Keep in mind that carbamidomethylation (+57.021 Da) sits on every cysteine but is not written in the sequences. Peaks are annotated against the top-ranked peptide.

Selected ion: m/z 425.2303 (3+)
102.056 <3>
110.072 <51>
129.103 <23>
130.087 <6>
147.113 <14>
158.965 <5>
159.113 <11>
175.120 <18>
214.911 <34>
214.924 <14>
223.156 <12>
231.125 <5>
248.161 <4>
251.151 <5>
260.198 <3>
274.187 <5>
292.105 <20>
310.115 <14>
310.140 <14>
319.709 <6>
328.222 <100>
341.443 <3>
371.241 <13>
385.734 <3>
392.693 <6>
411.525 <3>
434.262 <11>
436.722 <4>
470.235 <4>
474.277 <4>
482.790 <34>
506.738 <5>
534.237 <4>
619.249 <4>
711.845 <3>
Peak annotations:
110.07  immonium H
175.12  y(1)
274.19  y(2)
292.11  b(3)-18
310.12  b(3)
310.14  internal PPD
319.71  y(5)-17^2+
328.22  y(5)^2+
371.24  y(3)
385.73  y(6)^2+
434.26  y(7)^2+
474.28  y(8)-17^2+
482.79  y(8)^2+
619.25  b(6)
Interpretation: GDHPPDKRPVR
P(correct): 99%
Modified residues: none
Error: +0.3 ppm
Explained intensity: 63%
Protein match: Germinal-center associated nuclear protein (MCM3AP, O60318)
Observed mass: 1272.669 Da
Order taken from the database: G1-H3, K7-R8

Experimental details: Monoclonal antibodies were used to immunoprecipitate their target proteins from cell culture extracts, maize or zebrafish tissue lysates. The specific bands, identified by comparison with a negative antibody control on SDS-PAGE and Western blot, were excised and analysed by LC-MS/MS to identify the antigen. Conditions of this sample: material: SDS-PAGE gel band of immunoprecipitate; treatment: immunoprecipitation with monoclonal antibody; extract: antibody pull-down, in-gel digest. Proteins were digested with trypsin. Fragmentation by HCD.